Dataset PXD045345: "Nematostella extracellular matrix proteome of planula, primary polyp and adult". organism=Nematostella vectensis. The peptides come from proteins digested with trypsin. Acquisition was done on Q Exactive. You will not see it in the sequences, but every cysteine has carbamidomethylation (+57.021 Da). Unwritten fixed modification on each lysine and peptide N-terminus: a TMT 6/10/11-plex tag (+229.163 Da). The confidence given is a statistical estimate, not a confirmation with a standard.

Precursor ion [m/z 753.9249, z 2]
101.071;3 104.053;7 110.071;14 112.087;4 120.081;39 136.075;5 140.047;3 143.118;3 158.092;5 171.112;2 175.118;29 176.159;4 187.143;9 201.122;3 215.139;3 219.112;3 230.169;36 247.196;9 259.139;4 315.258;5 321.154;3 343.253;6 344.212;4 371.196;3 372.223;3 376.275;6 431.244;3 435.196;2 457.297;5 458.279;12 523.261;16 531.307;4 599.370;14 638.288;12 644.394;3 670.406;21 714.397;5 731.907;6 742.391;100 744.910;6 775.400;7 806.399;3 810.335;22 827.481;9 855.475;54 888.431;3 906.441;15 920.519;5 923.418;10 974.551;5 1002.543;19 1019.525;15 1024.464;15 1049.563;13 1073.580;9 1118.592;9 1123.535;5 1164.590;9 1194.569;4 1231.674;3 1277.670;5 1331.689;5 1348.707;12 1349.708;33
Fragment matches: whole tag (230.17); y1 (175.12); b6 (906.44); b7 (1019.53); y9 (1049.56); b2 (458.28); y10 (1164.59); b8 (1118.59); b5 (775.40); M immonium (104.05); b1 (343.25); prec-H2O^2 (744.91); y8 (920.52); a1 (315.26); y1-NH3 (158.09); y2-NH3 (259.14); R-NH3 immonium (112.09); b9 (1231.67); y3-NH3 (372.22); b6-H2O (888.43)
Best candidate: LDETSMLVLTR
Certainty: high, 99%
Not ruled out: none
Calculated monoisotopic mass: 1505.8326 Da; Error: +1.7 ppm; Explained intensity: 27%; Bonds covered: 9 of 10; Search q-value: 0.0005; Protein match: Glycosyl hydrolase family 13 catalytic domain-containing protein (NEMVEDRAFT_v1g212057, A7SGS7); Organism: Nematostella vectensis; Measured neutral mass: 1505.835 Da; Residues the ladder does not order: T4-S5